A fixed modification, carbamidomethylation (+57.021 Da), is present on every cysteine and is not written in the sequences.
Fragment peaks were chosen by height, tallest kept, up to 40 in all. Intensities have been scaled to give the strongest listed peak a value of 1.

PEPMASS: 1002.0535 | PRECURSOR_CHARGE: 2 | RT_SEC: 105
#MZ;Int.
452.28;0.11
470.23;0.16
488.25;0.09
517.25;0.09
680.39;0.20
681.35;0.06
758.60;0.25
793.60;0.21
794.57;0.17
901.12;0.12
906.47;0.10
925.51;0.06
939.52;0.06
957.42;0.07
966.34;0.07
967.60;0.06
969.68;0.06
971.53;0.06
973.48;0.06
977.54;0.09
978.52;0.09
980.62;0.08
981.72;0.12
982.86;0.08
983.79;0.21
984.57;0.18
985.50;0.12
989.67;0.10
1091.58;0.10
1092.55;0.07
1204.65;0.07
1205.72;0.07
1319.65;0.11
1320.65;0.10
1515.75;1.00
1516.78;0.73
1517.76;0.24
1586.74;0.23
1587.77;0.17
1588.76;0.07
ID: TTTIAPVDLNALLYQLEK (0.99)
Formula: C91H151N21O29; Calculated monoisotopic mass: 2002.0987 Da; Mass error: -3.1 ppm; Bonds covered: 10 of 17; Observed mass: 2002.092 Da
Ions assigned: 470.23 = b5-H2O; 488.25 = b5; 517.25 = y4; 680.39 = y5; 681.35 = y5 isotope; 758.60 = y13²⁺; 901.12 = y16²⁺; 906.47 = y7; 977.54 = y8; 1091.58 = y9; 1092.55 = y9 isotope; 1204.65 = y10; 1205.72 = y10 isotope; 1319.65 = y11; 1320.65 = y11 isotope; 1515.75 = y13; 1516.78 = y13 isotope; 1586.74 = y14; 1587.77 = y14 isotope

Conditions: Protease used: trypsin. MS instrument: LTQ Orbitrap Velos. Fragment masses are of low resolution, good to about 0.5 m/z.